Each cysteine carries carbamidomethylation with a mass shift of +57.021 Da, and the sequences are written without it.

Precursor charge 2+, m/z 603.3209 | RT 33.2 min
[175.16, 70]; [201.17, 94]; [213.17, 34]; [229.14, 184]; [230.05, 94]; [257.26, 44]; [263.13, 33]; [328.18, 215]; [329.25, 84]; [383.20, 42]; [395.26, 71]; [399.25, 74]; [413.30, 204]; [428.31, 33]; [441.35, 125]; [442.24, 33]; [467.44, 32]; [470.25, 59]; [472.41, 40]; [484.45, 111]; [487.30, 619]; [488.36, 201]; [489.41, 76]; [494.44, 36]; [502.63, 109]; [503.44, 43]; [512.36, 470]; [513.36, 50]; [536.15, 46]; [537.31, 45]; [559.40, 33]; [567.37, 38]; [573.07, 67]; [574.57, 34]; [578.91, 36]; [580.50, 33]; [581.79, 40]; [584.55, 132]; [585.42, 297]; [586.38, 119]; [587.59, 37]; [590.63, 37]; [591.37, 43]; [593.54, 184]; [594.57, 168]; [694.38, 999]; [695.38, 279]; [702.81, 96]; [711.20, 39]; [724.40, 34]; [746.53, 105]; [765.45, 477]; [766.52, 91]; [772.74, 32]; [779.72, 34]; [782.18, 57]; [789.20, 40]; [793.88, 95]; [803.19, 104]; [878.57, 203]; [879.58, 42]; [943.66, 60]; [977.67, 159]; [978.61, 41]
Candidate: VEVLAPYVCR 0.99
Mods: only the fixed ones
Elemental formula: C54H88N14O15S
Theoretical neutral mass: 1204.6274 Da
Explained intensity: 50%
Bonds covered: 5 of 9
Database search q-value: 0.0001
Protein: Lysine--tRNA ligase (Tb06.28P18.190, Q585Q9)
Location: 164-173
Residues whose order the peaks leave open: V1-E2, P6-C9
Assigned peaks: 175.16 [y1] | 201.17 [a2] | 229.14 [b2] | 328.18 [b3] | 383.20 [y6++] | 413.30 [a4] | 441.35 [b4] | 442.24 [b4 isotope] | 494.44 [b5-H2O] | 512.36 [b5] | 513.36 [b5 isotope] | 591.37 [b6-H2O] | 694.38 [y5] | 695.38 [y5 isotope] | 765.45 [y6] | 766.52 [y6 isotope] | 878.57 [y7] | 879.58 [y7 isotope] | 977.67 [y8] | 978.61 [y8 isotope]

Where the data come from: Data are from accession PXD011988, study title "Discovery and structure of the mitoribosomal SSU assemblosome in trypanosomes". The specimen is from Trypanosoma brucei brucei TREU927. Recorded for this sample: strain: TREU927; material: affinity-purified mitoribosomal small subunit assembly intermediate. The enzyme used for digestion was trypsin. Run on LTQ Orbitrap Elite. MS2 resolution: low (0.5 m/z tolerance).